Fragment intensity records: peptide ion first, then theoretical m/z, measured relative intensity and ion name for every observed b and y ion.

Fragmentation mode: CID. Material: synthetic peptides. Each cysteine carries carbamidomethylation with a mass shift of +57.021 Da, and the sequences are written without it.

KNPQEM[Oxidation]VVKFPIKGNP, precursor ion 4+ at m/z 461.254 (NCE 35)
208.12 / 1 = y4^2+
230.11 / 1 = y2
234.63 / 2 = b4^2+
243.15 / 3 = b2
264.66 / 1 = y5^2+
287.14 / 1 = y3
299.15 / 3 = b5^2+
313.19 / 6 = y6^2+
333.87 / 1 = y9^3+
340.20 / 2 = b3
357.53 / 2 = b9^3+
366.89 / 2 = y10^3+
372.67 / 8 = b6^2+
406.55 / 2 = b10^3+
415.23 / 4 = y4
415.91 / 9 = y11^3+
422.21 / 5 = b7^2+
438.90 / 5 = b11^3+
450.77 / 3 = y8^2+
468.26 / 3 = b4
471.74 / 1 = b8^2+
476.60 / 1 = b12^3+
500.30 / 12 = y9^2+
501.61 / 1 = y13^3+
519.29 / 1 = b13^3+
528.31 / 6 = y5
533.96 / 17 = y14^3+
535.79 / 9 = b9^2+
538.30 / 1 = b14^3+
549.84 / 12 = y10^2+
576.32 / 100 = b15^3+
597.30 / 3 = b5
609.32 / 15 = b10^2+
623.35 / 12 = y11^2+
625.37 / 7 = y6
657.85 / 1 = b11^2+
687.88 / 2 = y12^2+
714.39 / 2 = b12^2+
744.33 / 2 = b6
772.44 / 1 = y7
778.44 / 1 = b13^2+
800.43 / 1 = y14^2+
843.40 / 1 = b7
857.45 / 1 = y15^2+
900.53 / 1 = y8
942.47 / 2 = b8
999.60 / 1 = y9
1070.57 / 1 = b9

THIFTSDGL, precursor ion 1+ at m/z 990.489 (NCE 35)
304.15 / 1 = y3
352.20 / 42 = b3
391.18 / 4 = y4
492.23 / 5 = y5
499.27 / 27 = b4
600.31 / 25 = b5
639.30 / 26 = y6
687.35 / 15 = b6
752.38 / 26 = y7
802.37 / 100 = b7
859.39 / 37 = b8
889.44 / 4 = y8

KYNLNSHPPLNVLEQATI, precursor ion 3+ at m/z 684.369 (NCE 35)
233.15 / 5 = y2
260.15 / 1 = b4^2+
292.17 / 1 = b2
304.19 / 2 = y3
317.17 / 1 = b5^2+
406.21 / 1 = b3
429.22 / 3 = b7^2+
432.25 / 3 = y4
519.29 / 1 = b4
526.27 / 1 = b9^2+
561.29 / 5 = y5
633.34 / 2 = b5
639.83 / 6 = b11^2+
666.37 / 18 = y12^2+
674.37 / 4 = y6
689.37 / 4 = b12^2+
720.37 / 1 = b6
745.91 / 14 = b13^2+
766.91 / 1 = y14^2+
773.44 / 1 = y7
810.43 / 35 = b14^2+
823.45 / 11 = y15^2+
857.43 / 10 = b7
874.46 / 42 = b15^2+
880.47 / 1 = y16^2+
887.48 / 3 = y8
909.98 / 100 = b16^2+
954.48 / 18 = b8
960.50 / 37 = b17^2+
1000.57 / 1 = y9
1051.53 / 1 = b9
1164.62 / 1 = b10
1194.67 / 1 = y11
1377.73 / 1 = b12
1619.85 / 1 = b14

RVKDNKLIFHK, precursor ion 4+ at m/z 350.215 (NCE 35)
128.76 / 53 = b3^3+
142.59 / 1 = y2^2+
144.42 / 1 = y3^3+
147.11 / 10 = y1
167.10 / 1 = b4^3+
182.11 / 1 = y4^3+
192.64 / 3 = b3^2+
205.12 / 1 = b5^3+
216.12 / 5 = y3^2+
247.82 / 5 = b6^3+
250.15 / 54 = b4^2+
256.18 / 27 = b2
262.51 / 2 = y6^3+
284.17 / 7 = y2
285.51 / 42 = b7^3+
300.52 / 22 = y7^3+
307.17 / 6 = b5^2+
323.21 / 53 = b8^3+
329.21 / 20 = y5^2+
338.86 / 12 = y8^3+
371.22 / 100 = b6^2+
372.23 / 11 = b9^3+
381.56 / 1 = y9^3+
384.27 / 19 = b3
393.26 / 7 = y6^2+
414.58 / 24 = y10^3+
427.76 / 32 = b7^2+
431.24 / 33 = y3
450.28 / 10 = y7^2+
484.31 / 12 = b8^2+
499.30 / 56 = b4
507.79 / 14 = y8^2+
544.32 / 11 = y4
557.84 / 10 = b9^2+
613.34 / 4 = b5
621.37 / 1 = y10^2+
657.41 / 3 = y5
741.44 / 1 = b6
785.50 / 1 = y6
854.52 / 1 = b7

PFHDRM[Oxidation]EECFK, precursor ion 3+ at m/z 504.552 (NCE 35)
147.11 / 1 = y1
191.60 / 1 = b3^2+
245.13 / 7 = b2
249.11 / 1 = b4^2+
292.13 / 1 = y4^2+
294.18 / 1 = y2
327.16 / 1 = b5^2+
382.19 / 3 = b3
400.68 / 1 = b6^2+
430.17 / 1 = y6^2+
454.21 / 7 = y3
465.20 / 2 = b7^2+
497.21 / 3 = b4
508.22 / 1 = y7^2+
529.72 / 2 = b8^2+
565.73 / 17 = y8^2+
583.25 / 2 = y4
609.74 / 5 = b9^2+
634.26 / 100 = y9^2+
653.32 / 1 = b5
683.27 / 5 = b10^2+
707.80 / 33 = y10^2+
800.35 / 1 = b6
859.33 / 1 = y6
929.39 / 1 = b7
1015.43 / 1 = y7
1058.44 / 1 = b8
1130.46 / 1 = y8
1218.47 / 1 = b9

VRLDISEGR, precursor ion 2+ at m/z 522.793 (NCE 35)
175.12 / 6 = y1
224.61 / 1 = y4^2+
232.14 / 74 = y2
242.65 / 1 = b4^2+
256.18 / 10 = b2
281.15 / 1 = y5^2+
299.19 / 1 = b5^2+
342.71 / 1 = b6^2+
361.18 / 3 = y3
369.26 / 4 = b3
395.21 / 2 = y7^2+
407.23 / 1 = b7^2+
435.74 / 1 = b8^2+
448.22 / 13 = y4
473.26 / 4 = y8^2+
484.29 / 100 = b4
561.30 / 100 = y5
597.37 / 12 = b5
676.33 / 20 = y6
684.40 / 11 = b6
789.41 / 44 = y7
813.45 / 99 = b7
870.47 / 14 = b8

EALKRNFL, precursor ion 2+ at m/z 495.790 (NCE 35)
201.09 / 13 = b2
275.16 / 1 = y4^2+
279.17 / 10 = y2
314.17 / 3 = b3
339.21 / 12 = y5^2+
356.71 / 5 = b6^2+
393.21 / 2 = y3
395.75 / 69 = y6^2+
430.24 / 100 = b7^2+
431.27 / 75 = y7^2+
442.27 / 2 = b4
549.31 / 41 = y4
598.37 / 5 = b5
677.41 / 41 = y5
712.41 / 6 = b6
790.49 / 15 = y6
859.48 / 5 = b7
861.53 / 1 = y7

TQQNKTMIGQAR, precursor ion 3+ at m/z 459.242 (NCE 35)
175.12 / 3 = y1
187.61 / 1 = y3^2+
216.12 / 2 = y4^2+
230.11 / 16 = b2
246.16 / 4 = y2
272.66 / 17 = y5^2+
300.66 / 2 = b5^2+
338.18 / 6 = y6^2+
351.18 / 9 = b6^2+
358.17 / 4 = b3
374.21 / 12 = y3
388.71 / 3 = y7^2+
416.70 / 24 = b7^2+
431.24 / 100 = y4
472.22 / 3 = b4
473.24 / 21 = b8^2+
501.76 / 4 = b9^2+
509.78 / 15 = y9^2+
544.32 / 56 = y5
565.78 / 18 = b10^2+
573.81 / 86 = y10^2+
600.31 / 8 = b5
601.30 / 4 = b11^2+
637.84 / 2 = y11^2+
675.36 / 10 = y6
701.36 / 9 = b6
776.41 / 2 = y7
832.40 / 22 = b7
904.50 / 1 = y8
945.48 / 1 = b8
1002.50 / 1 = b9
1018.55 / 1 = y9

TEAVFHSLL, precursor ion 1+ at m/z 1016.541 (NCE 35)
302.13 / 1 = b3
332.22 / 1 = y3
401.20 / 1 = b4
469.28 / 20 = y4
548.27 / 2 = b5
616.35 / 20 = y5
685.33 / 44 = b6
715.41 / 5 = y6
772.36 / 62 = b7
786.45 / 19 = y7
885.45 / 100 = b8
915.49 / 1 = y8

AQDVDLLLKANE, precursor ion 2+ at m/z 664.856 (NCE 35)
200.10 / 4 = b2
262.10 / 7 = y2
315.13 / 13 = b3
333.14 / 9 = y3
344.21 / 3 = y6^2+
414.20 / 9 = b4
458.26 / 1 = y8^2+
461.24 / 73 = y4
498.79 / 2 = b9^2+
529.23 / 12 = b5
534.31 / 32 = b10^2+
565.31 / 1 = y10^2+
574.32 / 54 = y5
591.33 / 100 = b11^2+
629.34 / 1 = y11^2+
642.31 / 30 = b6
687.40 / 30 = y6
755.39 / 34 = b7
800.49 / 26 = y7
868.48 / 51 = b8
915.51 / 44 = y8
996.57 / 22 = b9
1014.58 / 9 = y9
1067.61 / 30 = b10
1129.61 / 24 = y10
1181.65 / 8 = b11

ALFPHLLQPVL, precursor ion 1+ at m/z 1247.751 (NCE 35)
429.25 / 1 = b4
456.28 / 1 = y4
566.31 / 3 = b5
569.37 / 1 = y5
679.39 / 19 = b6
682.45 / 1 = y6
792.48 / 33 = b7
819.51 / 2 = y7
916.56 / 15 = y8
920.54 / 100 = b8
1017.59 / 3 = b9
1063.63 / 6 = y9
1116.66 / 27 = b10
1176.71 / 1 = y10

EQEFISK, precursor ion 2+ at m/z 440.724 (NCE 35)
147.11 / 4 = y1
234.14 / 100 = y2
258.11 / 2 = b2
347.23 / 61 = y3
387.15 / 1 = b3
494.30 / 39 = y4
534.22 / 1 = b4
623.34 / 28 = y5
647.30 / 1 = b5
734.34 / 1 = b6

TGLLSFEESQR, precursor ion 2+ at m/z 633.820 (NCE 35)
272.16 / 25 = b3
303.18 / 3 = y2
385.24 / 14 = b4
390.21 / 14 = y3
398.19 / 1 = y6^2+
441.70 / 1 = y7^2+
472.28 / 9 = b5
498.24 / 6 = y8^2+
519.25 / 18 = y4
554.79 / 10 = y9^2+
583.30 / 2 = y10^2+
619.34 / 7 = b6
648.29 / 28 = y5
748.39 / 6 = b7
795.36 / 43 = y6
877.43 / 7 = b8
882.40 / 100 = y7
964.46 / 3 = b9
995.48 / 32 = y8
1092.52 / 4 = b10
1108.56 / 1 = y9